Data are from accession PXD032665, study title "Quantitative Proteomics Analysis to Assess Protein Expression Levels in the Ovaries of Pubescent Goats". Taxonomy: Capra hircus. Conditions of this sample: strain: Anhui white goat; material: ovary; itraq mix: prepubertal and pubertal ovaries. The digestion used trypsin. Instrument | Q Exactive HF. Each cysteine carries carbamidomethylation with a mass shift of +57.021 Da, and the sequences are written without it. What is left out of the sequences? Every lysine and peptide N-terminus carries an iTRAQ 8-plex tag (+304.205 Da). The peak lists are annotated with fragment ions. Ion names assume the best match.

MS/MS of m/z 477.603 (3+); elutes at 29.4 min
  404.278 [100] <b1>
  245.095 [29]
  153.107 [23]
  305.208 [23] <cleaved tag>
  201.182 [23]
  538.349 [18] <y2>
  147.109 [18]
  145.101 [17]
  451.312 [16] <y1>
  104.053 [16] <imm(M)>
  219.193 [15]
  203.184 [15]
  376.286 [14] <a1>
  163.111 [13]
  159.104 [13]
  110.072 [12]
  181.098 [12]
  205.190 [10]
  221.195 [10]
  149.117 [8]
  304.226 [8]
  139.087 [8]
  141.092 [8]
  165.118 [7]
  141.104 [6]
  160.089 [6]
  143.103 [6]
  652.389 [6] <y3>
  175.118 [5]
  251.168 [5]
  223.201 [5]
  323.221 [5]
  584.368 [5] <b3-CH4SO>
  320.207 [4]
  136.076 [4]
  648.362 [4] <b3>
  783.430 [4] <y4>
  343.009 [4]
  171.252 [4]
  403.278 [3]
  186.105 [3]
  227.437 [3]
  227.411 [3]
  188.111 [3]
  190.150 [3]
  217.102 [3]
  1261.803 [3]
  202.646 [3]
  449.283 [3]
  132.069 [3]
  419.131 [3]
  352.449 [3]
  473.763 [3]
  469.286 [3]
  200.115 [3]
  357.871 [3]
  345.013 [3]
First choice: VPM[+15.9949]MNSK
Reliability: 99%
Chemical formula: C47[13C]14H107N15[15N]2O17S2
Intensity explained: 36%
Bonds covered: 5 of 6
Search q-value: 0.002
Measured neutral mass: 1429.787 Da